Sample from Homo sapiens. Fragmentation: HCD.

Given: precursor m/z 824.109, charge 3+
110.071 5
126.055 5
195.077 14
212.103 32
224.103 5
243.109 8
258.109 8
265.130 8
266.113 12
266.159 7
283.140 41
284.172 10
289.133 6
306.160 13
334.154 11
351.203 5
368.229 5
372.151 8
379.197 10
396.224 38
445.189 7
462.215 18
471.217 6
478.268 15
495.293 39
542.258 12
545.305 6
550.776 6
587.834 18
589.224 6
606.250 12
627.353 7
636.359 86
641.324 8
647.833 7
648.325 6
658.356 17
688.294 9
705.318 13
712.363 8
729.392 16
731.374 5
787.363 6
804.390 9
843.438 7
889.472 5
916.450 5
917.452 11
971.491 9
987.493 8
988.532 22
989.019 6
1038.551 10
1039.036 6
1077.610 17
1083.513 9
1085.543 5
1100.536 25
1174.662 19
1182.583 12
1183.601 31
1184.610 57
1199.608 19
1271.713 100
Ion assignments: [(110.071, "immonium H"), (195.077, "b2-NH3+"), (212.103, "b2+"), (243.109, "int. NQ"), (258.109, "int. QE"), (265.130, "b3-H2O+"), (266.113, "b3-NH3+"), (266.159, "y2-H2O+"), (283.140, "b3+"), (284.172, "y2+"), (368.229, "a4+"), (372.151, "int. NQE"), (379.197, "b4-NH3+"), (396.224, "b4+"), (471.217, "int. NQEV"), (478.268, "b5-NH3+"), (495.293, "b5+"), (587.834, "y10++"), (627.353, "y11-H2O++"), (636.359, "y11++"), (641.324, "b6-NH3+"), (658.356, "b6+"), (712.363, "b7-NH3+"), (729.392, "b7+"), (843.438, "b8+"), (971.491, "b9+"), (1077.610, "y9+"), (1083.513, "b10-NH3+"), (1100.536, "b10+"), (1174.662, "y10+"), (1182.583, "b11-NH3+"), (1199.608, "b11+"), (1271.713, "y11+")]
Likeliest peptide: NPAIVYANQEVPPPVEQQLVHK - confident
Modified residues: none | Chemical formula: C112H176N30O33 | Explained intensity: 66% | From protein: Chondroitin sulfate N-acetylgalactosaminyltransferase 2 (CSGALNACT2, Q8N6G5)